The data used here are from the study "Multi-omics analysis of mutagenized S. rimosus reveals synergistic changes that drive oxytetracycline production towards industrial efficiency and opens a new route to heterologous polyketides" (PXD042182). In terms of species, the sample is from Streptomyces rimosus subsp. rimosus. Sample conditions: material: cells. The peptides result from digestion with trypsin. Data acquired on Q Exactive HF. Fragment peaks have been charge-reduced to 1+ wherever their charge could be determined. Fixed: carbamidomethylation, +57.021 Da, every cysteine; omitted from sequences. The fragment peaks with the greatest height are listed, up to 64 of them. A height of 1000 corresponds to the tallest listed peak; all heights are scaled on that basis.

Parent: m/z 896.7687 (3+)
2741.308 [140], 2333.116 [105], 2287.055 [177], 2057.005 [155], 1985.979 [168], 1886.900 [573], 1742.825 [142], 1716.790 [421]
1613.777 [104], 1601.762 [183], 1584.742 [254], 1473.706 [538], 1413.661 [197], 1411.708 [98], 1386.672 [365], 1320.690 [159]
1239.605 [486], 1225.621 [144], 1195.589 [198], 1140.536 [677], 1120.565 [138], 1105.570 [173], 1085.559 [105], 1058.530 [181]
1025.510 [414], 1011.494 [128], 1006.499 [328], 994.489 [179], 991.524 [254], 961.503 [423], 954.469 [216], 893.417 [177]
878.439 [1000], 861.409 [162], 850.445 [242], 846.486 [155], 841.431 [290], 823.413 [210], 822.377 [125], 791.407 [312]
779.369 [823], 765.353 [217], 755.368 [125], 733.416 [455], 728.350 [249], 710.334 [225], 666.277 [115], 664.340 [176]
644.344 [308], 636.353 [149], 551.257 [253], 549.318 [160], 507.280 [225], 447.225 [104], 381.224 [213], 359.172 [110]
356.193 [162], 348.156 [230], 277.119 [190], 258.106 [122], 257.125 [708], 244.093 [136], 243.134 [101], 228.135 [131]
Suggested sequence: GAQVFEAVGLDQSFVDAYFHGTTTK, 0.99
Theoretical neutral mass: 2687.2867 Da
Matched intensity: 47%
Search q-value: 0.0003
Protein: Glutamate synthase (NADPH) large chain (gltB1, A0ABY3ZAX9)
Neutral mass: 2687.284 Da
Peaks accounted for:
2741.308 [140] unknown, 2333.116 [105] y21, 2287.055 [177] unknown, 2057.005 [155] y19, 1985.979 [168] y18, 1886.900 [573] y17, 1742.825 [142] unknown, 1716.790 [421] y15
1613.777 [104] unknown, 1601.762 [183] y14, 1584.742 [254] y14-NH3, 1473.706 [538] y13, 1413.661 [197] unknown, 1411.708 [98] unknown, 1386.672 [365] y12, 1320.690 [159] unknown
1239.605 [486] y11, 1225.621 [144] unknown, 1195.589 [198] unknown, 1140.536 [677] y10, 1120.565 [138] unknown, 1105.570 [173] unknown, 1085.559 [105] unknown, 1058.530 [181] unknown
1025.510 [414] y9, 1011.494 [128] unknown, 1006.499 [328] unknown, 994.489 [179] unknown, 991.524 [254] unknown, 961.503 [423] unknown, 954.469 [216] y8, 893.417 [177] unknown
878.439 [1000] unknown, 861.409 [162] unknown, 850.445 [242] unknown, 846.486 [155] unknown, 841.431 [290] b9-H2O, 823.413 [210] unknown, 822.377 [125] unknown, 791.407 [312] y7
779.369 [823] unknown, 765.353 [217] unknown, 755.368 [125] unknown, 733.416 [455] unknown, 728.350 [249] y13-H2O 2+, 710.334 [225] unknown, 666.277 [115] unknown, 664.340 [176] unknown
644.344 [308] y6, 636.353 [149] unknown, 551.257 [253] unknown, 549.318 [160] unknown, 507.280 [225] y5, 447.225 [104] internal VFEA, 381.224 [213] unknown, 359.172 [110] unknown
356.193 [162] b4, 348.156 [230] internal FEA, 277.119 [190] internal FE, 258.106 [122] unknown, 257.125 [708] b3, 244.093 [136] internal DQ, 243.134 [101] unknown, 228.135 [131] internal QV